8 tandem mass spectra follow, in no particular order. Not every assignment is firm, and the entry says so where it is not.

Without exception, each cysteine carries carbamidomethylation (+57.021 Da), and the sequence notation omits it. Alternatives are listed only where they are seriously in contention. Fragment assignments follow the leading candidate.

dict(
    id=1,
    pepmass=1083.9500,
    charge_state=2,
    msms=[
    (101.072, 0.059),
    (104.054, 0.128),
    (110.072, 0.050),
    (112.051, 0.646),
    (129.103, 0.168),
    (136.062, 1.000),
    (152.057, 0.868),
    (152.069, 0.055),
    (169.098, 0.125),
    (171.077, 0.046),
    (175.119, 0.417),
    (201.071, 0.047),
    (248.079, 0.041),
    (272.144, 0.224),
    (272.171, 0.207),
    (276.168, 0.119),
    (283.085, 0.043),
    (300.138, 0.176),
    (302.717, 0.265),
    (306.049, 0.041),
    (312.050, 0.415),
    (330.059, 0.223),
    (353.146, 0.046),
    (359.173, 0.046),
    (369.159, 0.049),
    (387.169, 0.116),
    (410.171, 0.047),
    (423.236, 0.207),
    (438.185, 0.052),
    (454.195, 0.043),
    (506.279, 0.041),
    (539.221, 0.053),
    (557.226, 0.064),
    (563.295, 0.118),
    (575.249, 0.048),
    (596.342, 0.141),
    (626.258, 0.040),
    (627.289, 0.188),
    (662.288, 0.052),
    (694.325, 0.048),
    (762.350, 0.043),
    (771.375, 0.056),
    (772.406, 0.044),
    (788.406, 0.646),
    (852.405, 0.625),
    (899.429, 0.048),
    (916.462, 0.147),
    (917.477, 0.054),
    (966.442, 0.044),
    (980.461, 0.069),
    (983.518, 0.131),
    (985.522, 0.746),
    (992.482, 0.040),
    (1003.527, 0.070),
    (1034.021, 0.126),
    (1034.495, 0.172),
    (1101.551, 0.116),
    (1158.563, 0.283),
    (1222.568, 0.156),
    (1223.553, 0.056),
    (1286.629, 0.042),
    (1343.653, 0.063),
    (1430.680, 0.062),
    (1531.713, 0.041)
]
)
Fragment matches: 101.072 [immonium Q], 104.054 [immonium M], 175.119 [y1], 201.071 [b2-H2O], 276.168 [y2], 300.138 [b3-H2O], 387.169 [b4-H2O], 423.236 [y3], 563.295 [y5-CH4SO], 575.249 [b6-H2O], 627.289 [y5], 662.288 [b7-H3PO4], 788.406 [y7-CH4SO], 852.405 [y7], 916.462 [y8-CH4SO], 980.461 [y8], 1101.551 [y10-CH4SO], 1158.563 [y11-CH4SO], 1222.568 [y11], 1286.629 [y12-CH4SO], 1343.653 [y13-CH4SO]
Possible identities:
- MSVSSTS[Phospho]GQGGQQPQGM[Oxidation]FTR: 30%
- MSVSST[Phospho]SGQGGQQPQGM[Oxidation]FTR: 20%
- MS[Phospho]VSSTSGQGGQQPQGM[Oxidation]FTR: 15%
- MSVS[Phospho]STSGQGGQQPQGM[Oxidation]FTR: 15%
- anything else: 20%

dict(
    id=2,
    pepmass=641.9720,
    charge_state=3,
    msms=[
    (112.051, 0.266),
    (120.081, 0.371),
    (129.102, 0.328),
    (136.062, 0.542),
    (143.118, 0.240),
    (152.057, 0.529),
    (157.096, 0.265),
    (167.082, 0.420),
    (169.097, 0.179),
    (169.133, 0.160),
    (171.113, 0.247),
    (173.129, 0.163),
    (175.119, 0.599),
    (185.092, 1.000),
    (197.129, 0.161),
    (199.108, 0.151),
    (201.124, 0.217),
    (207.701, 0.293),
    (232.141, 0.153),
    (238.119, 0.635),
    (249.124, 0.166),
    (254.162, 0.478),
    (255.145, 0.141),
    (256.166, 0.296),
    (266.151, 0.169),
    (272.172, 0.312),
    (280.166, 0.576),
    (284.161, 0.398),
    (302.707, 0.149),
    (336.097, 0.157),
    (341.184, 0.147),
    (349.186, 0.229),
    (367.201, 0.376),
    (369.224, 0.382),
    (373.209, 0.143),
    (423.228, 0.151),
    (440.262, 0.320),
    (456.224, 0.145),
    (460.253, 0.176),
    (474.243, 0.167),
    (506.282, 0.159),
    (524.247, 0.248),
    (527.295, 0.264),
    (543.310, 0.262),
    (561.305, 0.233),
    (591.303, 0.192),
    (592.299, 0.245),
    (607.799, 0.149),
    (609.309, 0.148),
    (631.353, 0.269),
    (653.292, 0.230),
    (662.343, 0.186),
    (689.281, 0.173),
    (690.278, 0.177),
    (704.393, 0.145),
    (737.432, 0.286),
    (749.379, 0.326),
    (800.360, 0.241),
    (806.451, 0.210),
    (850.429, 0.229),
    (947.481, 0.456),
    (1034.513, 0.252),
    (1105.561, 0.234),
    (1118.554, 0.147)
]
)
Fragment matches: 157.096 [a2], 167.082 [b2-H2O], 175.119 [y1], 185.092 [b2], 254.162 [y2-H2O], 255.145 [y2-NH3], 256.166 [a3], 266.151 [b3-H2O], 272.172 [y2], 284.161 [b3], 336.097 [int S[Phospho]PA], 367.201 [b4-H2O], 460.253 [y4], 474.243 [y9^2+], 561.305 [y5], 609.309 [parent-H3PO4^3+], 662.343 [y6], 749.379 [y7], 850.429 [y8], 947.481 [y9], 1034.513 [y10]
Possible identities:
- [Acetyl]-AAVTVS[Phospho]PAASPTSTTTSPR: 85%
- [Acetyl]-AAVT[Phospho]VSPAASPTSTTTSPR: 10%
Monoisotopic mass: 1922.8987 Da
Cleavages seen: 11 of 18
Taxon: Neurospora crassa

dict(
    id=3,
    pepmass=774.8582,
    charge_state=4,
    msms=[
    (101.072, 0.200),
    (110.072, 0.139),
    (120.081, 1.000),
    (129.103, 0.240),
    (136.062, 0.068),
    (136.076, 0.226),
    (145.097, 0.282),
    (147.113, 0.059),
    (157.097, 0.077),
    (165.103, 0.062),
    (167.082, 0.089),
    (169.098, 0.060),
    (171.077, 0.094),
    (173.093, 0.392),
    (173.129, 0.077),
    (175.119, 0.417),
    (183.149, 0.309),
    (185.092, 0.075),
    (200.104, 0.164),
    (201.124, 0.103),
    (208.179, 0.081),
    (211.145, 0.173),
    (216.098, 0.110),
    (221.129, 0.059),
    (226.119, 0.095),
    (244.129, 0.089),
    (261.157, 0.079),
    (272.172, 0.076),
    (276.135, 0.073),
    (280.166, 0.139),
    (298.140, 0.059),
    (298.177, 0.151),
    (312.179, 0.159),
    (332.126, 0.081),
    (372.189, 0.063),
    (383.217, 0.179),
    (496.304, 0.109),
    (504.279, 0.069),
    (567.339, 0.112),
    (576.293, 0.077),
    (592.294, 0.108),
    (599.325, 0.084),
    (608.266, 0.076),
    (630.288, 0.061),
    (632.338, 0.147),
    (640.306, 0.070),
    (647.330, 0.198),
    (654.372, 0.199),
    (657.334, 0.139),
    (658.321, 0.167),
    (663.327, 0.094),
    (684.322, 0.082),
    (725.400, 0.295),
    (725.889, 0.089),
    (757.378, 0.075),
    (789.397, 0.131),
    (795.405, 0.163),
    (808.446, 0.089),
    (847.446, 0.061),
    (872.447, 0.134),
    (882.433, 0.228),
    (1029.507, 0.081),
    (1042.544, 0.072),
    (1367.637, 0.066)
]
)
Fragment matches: 101.072 [immonium Q], 110.072 [immonium H], 120.081 [immonium F], 145.097 [a2], 157.097 [int PS-CO], 167.082 [int PS-H2O], 173.093 [b2], 173.129 [int IS-CO], 175.119 [y1], 183.149 [int PI-CO], 185.092 [int PS], 200.104 [int AQ], 201.124 [int IS], 211.145 [int PI], 216.098 [int QS], 226.119 [b3-H2O], 244.129 [b3], 276.135 [int QF], 280.166 [int SPI-H2O], 298.177 [int SPI], 312.179 [y2], 372.189 [b4], 383.217 [y3], 496.304 [y4], 567.339 [y5], 654.372 [y6], 684.322 [y13^2+], 725.400 [y7], 789.397 [y15^2+], 808.446 [y8-CH4SO], 872.447 [y8], 1042.544 [y10-CH4SO], 1367.637 [y13]
Possible identities:
- TAAQFSVS[Phospho]PSTFQSPISSSSFM[Oxidation]ASALAHR: 45%
- TAAQFSVSPSTFQS[Phospho]PISSSSFM[Oxidation]ASALAHR: 20%
- TAAQFS[Phospho]VSPSTFQSPISSSSFM[Oxidation]ASALAHR: 10%
- TAAQFSVSPS[Phospho]TFQSPISSSSFM[Oxidation]ASALAHR: 5%
- anything else: 20%
Taxon: Neurospora crassa

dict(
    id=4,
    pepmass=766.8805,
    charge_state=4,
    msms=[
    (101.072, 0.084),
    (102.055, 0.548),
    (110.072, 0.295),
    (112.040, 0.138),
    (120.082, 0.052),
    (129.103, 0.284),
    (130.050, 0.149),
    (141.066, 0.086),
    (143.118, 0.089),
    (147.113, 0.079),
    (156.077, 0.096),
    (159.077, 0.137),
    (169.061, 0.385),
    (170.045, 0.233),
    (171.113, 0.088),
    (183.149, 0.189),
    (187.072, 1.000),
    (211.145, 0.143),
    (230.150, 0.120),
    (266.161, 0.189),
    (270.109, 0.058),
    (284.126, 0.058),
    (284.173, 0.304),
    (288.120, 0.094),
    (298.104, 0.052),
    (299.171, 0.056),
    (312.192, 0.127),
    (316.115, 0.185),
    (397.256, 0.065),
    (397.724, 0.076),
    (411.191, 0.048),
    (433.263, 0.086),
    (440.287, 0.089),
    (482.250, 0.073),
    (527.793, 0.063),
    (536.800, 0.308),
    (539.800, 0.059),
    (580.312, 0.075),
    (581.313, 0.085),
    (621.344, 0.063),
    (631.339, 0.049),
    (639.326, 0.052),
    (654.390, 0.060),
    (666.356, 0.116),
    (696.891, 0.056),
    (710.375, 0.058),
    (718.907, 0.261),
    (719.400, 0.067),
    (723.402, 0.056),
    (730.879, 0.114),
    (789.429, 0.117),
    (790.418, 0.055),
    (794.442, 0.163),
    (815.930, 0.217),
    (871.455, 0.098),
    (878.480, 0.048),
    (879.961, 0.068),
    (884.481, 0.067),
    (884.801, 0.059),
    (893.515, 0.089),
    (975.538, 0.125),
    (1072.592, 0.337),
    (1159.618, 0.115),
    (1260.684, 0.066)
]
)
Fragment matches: 101.072 [immonium Q], 102.055 [a1], 110.072 [immonium H], 129.103 [y1-H2O], 130.050 [b1], 143.118 [int AV-CO], 147.113 [y1], 159.077 [a2], 169.061 [b2-H2O], 171.113 [int AV], 183.149 [int PL-CO], 187.072 [b2], 211.145 [int PL], 230.150 [int TK], 266.161 [y2-H2O], 284.126 [int GEP], 284.173 [y2], 288.120 [a3], 298.104 [b3-H2O], 299.171 [int AVQ], 312.192 [int PLT], 316.115 [b3], 397.256 [y3], 440.287 [int PLTK], 527.793 [y9-H2O^2+], 536.800 [y9^2+], 580.312 [y10^2+], 621.344 [y5], 666.356 [y12^2+], 730.879 [y13^2+], 815.930 [y15^2+], 871.455 [y16-NH3^2+], 878.480 [y7], 879.961 [y16^2+], 975.538 [y8], 1072.592 [y9], 1159.618 [y10], 1260.684 [y11]
Possible identities:
- [Acetyl]-SGEPLTKVDS[Phospho]AVQGLEATSPPKESHIHK: 70%
- [Acetyl]-SGEPLT[Phospho]KVDSAVQGLEATSPPKESHIHK: 30%
Taxon: Neurospora crassa

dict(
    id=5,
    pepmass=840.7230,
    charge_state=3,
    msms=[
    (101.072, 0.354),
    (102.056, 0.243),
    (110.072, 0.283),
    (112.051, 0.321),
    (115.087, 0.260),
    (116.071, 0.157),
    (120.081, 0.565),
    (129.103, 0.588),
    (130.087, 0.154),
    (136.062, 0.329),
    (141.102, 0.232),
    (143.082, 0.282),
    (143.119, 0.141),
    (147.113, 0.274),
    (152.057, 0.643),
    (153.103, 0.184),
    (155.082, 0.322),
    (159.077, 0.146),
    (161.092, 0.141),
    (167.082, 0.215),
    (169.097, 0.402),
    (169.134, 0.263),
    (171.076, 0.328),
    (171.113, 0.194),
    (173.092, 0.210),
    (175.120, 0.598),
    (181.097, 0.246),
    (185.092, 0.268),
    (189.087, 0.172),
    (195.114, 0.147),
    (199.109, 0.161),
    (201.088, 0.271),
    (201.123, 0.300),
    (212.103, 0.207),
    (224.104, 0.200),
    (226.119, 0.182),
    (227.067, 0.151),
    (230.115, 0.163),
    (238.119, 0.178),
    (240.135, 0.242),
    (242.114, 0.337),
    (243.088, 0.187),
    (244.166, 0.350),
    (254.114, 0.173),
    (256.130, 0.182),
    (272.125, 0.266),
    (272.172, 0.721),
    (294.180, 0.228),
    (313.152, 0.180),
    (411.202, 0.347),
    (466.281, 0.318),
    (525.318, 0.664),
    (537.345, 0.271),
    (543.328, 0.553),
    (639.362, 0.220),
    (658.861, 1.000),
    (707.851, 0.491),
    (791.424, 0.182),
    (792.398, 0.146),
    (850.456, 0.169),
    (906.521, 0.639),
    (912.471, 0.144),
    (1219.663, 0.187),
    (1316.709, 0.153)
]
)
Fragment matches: 120.081 [immonium F], 161.092 [a2], 171.076 [b2-H2O], 175.120 [y1], 189.087 [b2], 212.103 [int SAA-H2O], 230.115 [int SAA], 238.119 [int PGT-H2O], 242.114 [b3-H2O], 256.130 [int PGT], 272.172 [y2], 313.152 [b4-H2O], 525.318 [y5], 639.362 [y6], 658.861 [y13-H3PO4^2+], 707.851 [y13^2+], 906.521 [y9], 1219.663 [y12-H3PO4], 1316.709 [y13-H3PO4]
Possible identities:
- TSAATMSSNPGTPPFS[Phospho]PGLNPGVPR: 90%
Monoisotopic mass: 2519.1516 Da
Cleavages seen: 7 of 24
Taxon: Neurospora crassa

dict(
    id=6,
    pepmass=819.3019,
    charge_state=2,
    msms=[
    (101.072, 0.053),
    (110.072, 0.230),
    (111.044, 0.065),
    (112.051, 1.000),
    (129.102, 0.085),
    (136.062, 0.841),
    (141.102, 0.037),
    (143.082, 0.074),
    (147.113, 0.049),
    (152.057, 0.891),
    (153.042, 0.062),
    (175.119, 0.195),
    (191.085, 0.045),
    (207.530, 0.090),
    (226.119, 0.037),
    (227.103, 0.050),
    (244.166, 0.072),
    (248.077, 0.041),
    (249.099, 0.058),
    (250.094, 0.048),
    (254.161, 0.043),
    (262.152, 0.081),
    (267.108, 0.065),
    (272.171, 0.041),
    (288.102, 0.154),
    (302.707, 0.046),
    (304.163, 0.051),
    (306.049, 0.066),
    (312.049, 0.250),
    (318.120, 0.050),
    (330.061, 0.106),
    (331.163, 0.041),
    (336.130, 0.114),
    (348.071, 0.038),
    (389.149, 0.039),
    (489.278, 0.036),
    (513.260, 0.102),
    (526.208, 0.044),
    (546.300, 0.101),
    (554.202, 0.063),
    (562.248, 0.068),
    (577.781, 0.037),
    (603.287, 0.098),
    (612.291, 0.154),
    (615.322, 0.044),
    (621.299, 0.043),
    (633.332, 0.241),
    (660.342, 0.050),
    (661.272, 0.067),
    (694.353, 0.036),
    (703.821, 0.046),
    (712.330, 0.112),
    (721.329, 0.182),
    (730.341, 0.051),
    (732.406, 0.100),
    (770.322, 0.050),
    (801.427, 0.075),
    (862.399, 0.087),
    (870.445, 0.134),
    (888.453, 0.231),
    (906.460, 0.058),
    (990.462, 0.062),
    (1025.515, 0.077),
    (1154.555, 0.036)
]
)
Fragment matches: 110.072 [immonium H], 175.119 [y1], 262.152 [y2], 288.102 [b3-H3PO4], 489.278 [y5], 513.260 [y11-H3PO4^2+], 546.300 [y6], 554.202 [b5-H3PO4], 562.248 [y11^2+], 577.781 [y12-H3PO4^2+], 615.322 [y7-H2O], 621.299 [y13-H3PO4^2+], 633.332 [y7], 732.406 [y8], 770.322 [parent-H3PO4^2+], 801.427 [y9-H3PO4], 888.453 [y10-H3PO4], 1025.515 [y11-H3PO4], 1154.555 [y12-H3PO4]
Possible identities:
- S[Phospho]MSEHSS[Phospho]VSGGGLSR: 60%
- S[Phospho]MSEHS[Phospho]SVSGGGLSR: 25%
- SMS[Phospho]EHSS[Phospho]VSGGGLSR: 10%
- SMS[Phospho]EHS[Phospho]SVSGGGLSR: 5%
Taxon: Neurospora crassa

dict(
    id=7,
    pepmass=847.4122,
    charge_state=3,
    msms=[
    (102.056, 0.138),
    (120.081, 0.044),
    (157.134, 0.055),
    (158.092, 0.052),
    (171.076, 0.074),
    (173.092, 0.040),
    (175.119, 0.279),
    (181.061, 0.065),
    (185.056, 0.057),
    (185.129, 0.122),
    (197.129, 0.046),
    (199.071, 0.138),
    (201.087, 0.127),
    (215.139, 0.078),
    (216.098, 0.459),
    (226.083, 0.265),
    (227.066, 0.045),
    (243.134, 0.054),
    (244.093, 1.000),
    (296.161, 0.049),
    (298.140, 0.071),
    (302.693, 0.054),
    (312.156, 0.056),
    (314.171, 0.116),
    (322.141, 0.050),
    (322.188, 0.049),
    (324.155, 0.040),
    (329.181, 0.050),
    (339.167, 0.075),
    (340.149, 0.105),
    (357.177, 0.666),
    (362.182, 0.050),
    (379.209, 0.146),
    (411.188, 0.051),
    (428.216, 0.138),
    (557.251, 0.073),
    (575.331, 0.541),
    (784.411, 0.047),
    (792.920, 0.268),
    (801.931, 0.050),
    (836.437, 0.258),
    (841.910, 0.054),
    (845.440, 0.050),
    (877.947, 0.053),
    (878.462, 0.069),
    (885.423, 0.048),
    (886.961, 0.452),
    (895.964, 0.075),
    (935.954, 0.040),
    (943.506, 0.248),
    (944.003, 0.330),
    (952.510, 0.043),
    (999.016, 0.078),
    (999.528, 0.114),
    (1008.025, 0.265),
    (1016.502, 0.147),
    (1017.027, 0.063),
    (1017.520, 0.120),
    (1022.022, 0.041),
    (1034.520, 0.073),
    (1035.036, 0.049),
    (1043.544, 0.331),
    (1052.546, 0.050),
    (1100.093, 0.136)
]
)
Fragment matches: 102.056 [immonium E], 120.081 [immonium F], 157.134 [int LA-CO], 158.092 [y1-NH3], 173.092 [int AE-CO], 175.119 [y1], 185.129 [int LA], 197.129 [int PV], 201.087 [int AE], 215.139 [int LT], 216.098 [a2], 226.083 [b2-H2O], 227.066 [b2-NH3], 243.134 [int EL], 244.093 [b2], 296.161 [int ELA-H2O], 314.171 [int ELA], 322.188 [y2], 329.181 [a3], 339.167 [b3-H2O], 340.149 [b3-NH3], 357.177 [b3], 362.182 [y3-NH3], 379.209 [y3], 411.188 [b4-NH3], 428.216 [b4], 575.331 [y5], 792.920 [y15-H3PO4^2+], 836.437 [y16-H3PO4^2+], 841.910 [y15^2+], 885.423 [y16^2+], 886.961 [y17-H3PO4^2+], 935.954 [y17^2+], 943.506 [y18-H3PO4^2+], 944.003 [y18-H3PO4^2+ isotope], 1008.025 [y19-H3PO4^2+], 1016.502 [y10-H3PO4], 1043.544 [y20-H3PO4^2+], 1100.093 [y21-H3PO4^2+]
Possible identities:
- NELAELTSPTLTRPGSMS[Phospho]PVGFR: 80%
- NELAELTSPTLTRPGS[Phospho]MSPVGFR: 10%
Taxon: Neurospora crassa

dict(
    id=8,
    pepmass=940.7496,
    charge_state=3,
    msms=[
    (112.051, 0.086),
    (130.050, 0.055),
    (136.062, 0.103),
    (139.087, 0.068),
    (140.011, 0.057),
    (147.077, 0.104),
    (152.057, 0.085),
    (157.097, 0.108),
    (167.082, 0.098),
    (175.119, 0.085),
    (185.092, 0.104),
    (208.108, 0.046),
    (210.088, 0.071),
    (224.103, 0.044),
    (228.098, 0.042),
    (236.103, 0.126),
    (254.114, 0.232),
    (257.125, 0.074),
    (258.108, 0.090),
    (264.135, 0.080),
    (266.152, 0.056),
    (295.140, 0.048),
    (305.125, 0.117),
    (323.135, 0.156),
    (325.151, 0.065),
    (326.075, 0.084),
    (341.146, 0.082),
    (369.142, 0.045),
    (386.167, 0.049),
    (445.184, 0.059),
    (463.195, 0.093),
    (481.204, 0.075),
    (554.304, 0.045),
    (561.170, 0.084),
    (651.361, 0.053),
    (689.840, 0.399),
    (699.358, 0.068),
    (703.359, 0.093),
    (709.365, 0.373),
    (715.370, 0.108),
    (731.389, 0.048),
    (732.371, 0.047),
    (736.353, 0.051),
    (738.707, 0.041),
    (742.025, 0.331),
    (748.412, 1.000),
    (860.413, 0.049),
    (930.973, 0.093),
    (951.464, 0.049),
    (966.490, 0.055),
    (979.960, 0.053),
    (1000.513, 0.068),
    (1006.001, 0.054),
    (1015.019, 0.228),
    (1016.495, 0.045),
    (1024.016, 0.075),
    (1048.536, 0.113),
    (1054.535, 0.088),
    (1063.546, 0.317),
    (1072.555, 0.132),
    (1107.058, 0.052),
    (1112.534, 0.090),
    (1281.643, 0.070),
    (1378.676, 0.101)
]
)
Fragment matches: 175.119 [y1], 228.098 [b3-H3PO4], 266.152 [int PPA], 325.151 [b4-H3PO4], 326.075 [b3], 554.304 [y6], 651.361 [y7], 731.389 [y8-NH3], 748.412 [y8], 930.973 [y21-H3PO4^2+], 966.490 [y22-H3PO4^2+], 979.960 [y21^2+], 1015.019 [y23-H3PO4^2+], 1063.546 [y24-H3PO4^2+], 1107.058 [y25-H3PO4^2+], 1112.534 [y24^2+]
Possible identities:
- ASS[Phospho]PSSPPAGGSTGVSSARPSS[Phospho]PPPPGGAR: 20%
- ASS[Phospho]PSSPPAGGS[Phospho]TGVSSARPSSPPPPGGAR: 10%
- ASS[Phospho]PSSPPAGGSTGVS[Phospho]SARPSSPPPPGGAR: 10%
- ASS[Phospho]PSSPPAGGSTGVSS[Phospho]ARPSSPPPPGGAR: 10%
- anything else: 50%

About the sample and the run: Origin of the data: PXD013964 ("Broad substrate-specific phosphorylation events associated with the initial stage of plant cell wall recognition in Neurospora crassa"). The specimen is from Neurospora crassa. Digestion protease: trypsin. Instrument used: Q Exactive.